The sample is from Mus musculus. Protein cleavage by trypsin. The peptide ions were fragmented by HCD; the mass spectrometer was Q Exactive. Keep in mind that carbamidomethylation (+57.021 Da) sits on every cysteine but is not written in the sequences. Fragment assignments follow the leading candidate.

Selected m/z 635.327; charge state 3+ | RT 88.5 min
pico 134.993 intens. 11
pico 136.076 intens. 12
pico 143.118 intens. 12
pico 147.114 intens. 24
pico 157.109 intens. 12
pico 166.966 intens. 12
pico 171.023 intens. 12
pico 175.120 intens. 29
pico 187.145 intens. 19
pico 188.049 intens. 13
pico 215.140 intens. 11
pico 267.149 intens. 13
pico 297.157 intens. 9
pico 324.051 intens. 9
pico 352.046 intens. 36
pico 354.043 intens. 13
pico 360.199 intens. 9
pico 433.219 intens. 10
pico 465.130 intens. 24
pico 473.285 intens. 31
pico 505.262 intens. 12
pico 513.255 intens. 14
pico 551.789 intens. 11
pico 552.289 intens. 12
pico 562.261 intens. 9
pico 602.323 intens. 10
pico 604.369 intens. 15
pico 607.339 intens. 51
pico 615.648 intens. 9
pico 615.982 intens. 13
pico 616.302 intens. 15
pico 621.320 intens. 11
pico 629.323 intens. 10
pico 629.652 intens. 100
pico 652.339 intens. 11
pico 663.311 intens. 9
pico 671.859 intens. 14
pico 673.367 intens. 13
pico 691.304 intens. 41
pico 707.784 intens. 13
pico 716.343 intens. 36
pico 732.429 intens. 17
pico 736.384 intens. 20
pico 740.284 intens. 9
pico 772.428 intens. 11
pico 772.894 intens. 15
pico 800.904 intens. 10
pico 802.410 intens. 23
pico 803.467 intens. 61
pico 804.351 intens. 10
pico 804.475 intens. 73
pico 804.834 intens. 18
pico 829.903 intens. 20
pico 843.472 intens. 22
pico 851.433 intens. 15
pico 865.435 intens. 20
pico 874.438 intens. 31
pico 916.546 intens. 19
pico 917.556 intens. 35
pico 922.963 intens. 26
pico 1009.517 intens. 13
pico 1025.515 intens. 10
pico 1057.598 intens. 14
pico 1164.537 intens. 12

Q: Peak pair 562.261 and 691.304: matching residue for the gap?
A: gap=129.043; residue=glutamate (E); residue mass=129.043

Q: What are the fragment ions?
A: 175.120 is y1 +R; 360.199 is y3 +NA; 473.285 is y4 +L; 602.323 is y5 +E; 673.367 is y6 +A; 802.410 is y7 +E; 607.339 is y11²⁺; 671.859 is y12²⁺ +E; 736.384 is y13²⁺ +E; 800.904 is y14²⁺ +E; 874.438 is y15²⁺ +F; 433.219 is b3 +RFE; 562.261 is b4 +E; 691.304 is b5 +E; 551.789 is b9²⁺; 616.302 is b10²⁺ +E; 716.343 is b12²⁺ +AE; 772.894 is b13²⁺ +L; 829.903 is b14²⁺ +N; 865.435 is b15²⁺ +A; 157.109 is y1-H2O; 663.311 is a5; 629.323 is precursor-H2O³⁺; 629.652 is precursor-NH3³⁺; 552.289 is b9²⁺+i

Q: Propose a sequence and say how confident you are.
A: RFEEELAAREAELNAR
How sure: confident, 99%
Next best: -